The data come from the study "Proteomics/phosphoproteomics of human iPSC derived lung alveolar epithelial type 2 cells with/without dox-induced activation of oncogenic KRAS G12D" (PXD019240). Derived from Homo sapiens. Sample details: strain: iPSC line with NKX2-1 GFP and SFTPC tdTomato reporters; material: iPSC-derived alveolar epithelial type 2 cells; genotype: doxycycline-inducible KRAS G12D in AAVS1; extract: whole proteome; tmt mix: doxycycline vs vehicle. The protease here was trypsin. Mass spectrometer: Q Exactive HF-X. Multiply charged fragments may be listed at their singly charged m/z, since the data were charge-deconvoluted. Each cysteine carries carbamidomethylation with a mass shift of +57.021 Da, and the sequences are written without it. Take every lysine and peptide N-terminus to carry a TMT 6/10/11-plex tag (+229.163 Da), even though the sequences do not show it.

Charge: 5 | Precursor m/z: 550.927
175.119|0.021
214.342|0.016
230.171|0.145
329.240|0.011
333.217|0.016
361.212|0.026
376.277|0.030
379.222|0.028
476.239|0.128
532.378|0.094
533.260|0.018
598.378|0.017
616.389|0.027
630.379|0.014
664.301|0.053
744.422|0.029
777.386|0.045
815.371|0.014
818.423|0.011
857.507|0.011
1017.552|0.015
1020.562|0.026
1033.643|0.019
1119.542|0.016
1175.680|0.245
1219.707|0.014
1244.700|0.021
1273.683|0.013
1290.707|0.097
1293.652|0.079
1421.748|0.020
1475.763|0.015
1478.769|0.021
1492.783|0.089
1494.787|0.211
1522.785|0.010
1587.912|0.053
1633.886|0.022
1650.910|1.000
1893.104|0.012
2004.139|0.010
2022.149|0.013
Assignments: 376.277 = y1, 1033.643 = y5, 1219.707 = y7, 1893.104 = y11, 2022.149 = y12, 329.240 = b1, 616.389 = b4, 2004.139 = y12-H2O, 598.378 = b4-H2O, 230.171 = tag ion
First choice: VISSIEQKTSADGNEKK
Probability correct: 90%
Calculated mass: 2749.5997 Da
Matched intensity: 11%
Backbone bonds with an ion: 7 of 16
Measured neutral mass: 2749.599 Da
Order not shown by the fragments: I2-S4, Q7-S10, A11-D12, G13-K16